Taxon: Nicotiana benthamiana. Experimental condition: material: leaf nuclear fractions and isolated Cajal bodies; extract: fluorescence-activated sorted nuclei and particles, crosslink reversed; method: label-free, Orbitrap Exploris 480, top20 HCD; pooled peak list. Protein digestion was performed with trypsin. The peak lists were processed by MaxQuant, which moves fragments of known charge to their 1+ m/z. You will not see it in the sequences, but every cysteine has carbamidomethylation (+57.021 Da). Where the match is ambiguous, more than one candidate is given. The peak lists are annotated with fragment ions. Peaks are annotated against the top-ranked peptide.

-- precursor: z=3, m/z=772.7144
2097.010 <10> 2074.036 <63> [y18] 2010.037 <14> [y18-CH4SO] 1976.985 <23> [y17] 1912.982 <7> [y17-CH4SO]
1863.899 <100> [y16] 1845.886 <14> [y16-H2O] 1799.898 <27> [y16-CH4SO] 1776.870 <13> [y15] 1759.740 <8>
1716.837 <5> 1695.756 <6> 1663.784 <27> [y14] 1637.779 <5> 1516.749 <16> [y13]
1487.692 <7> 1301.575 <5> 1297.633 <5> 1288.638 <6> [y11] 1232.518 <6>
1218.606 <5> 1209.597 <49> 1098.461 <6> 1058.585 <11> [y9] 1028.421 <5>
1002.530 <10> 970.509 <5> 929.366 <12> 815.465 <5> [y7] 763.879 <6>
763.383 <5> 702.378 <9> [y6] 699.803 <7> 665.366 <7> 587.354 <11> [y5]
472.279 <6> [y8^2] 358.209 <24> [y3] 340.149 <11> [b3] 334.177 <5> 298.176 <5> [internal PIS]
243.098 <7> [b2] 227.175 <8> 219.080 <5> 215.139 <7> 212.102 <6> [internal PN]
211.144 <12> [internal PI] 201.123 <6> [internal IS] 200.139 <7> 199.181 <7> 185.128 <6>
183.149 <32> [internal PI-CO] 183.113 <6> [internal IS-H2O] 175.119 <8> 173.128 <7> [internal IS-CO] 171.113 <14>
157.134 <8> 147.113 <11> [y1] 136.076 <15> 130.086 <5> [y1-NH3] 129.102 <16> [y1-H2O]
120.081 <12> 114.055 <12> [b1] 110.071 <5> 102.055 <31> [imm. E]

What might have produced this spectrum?
[Acetyl]-AEPISLM[Oxidation]DIDDDKIDTKPNK (secure)

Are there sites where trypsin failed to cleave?
The enzyme failed to cut after K13, giving a count of 1.

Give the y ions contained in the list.
y1, y3, y5, y6, y7, y8, y9, y11, y13, y14, y15, y16, y17 and y18.

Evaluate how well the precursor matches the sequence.
With a calculated m/z of 772.7140, the error comes to +0.5 ppm.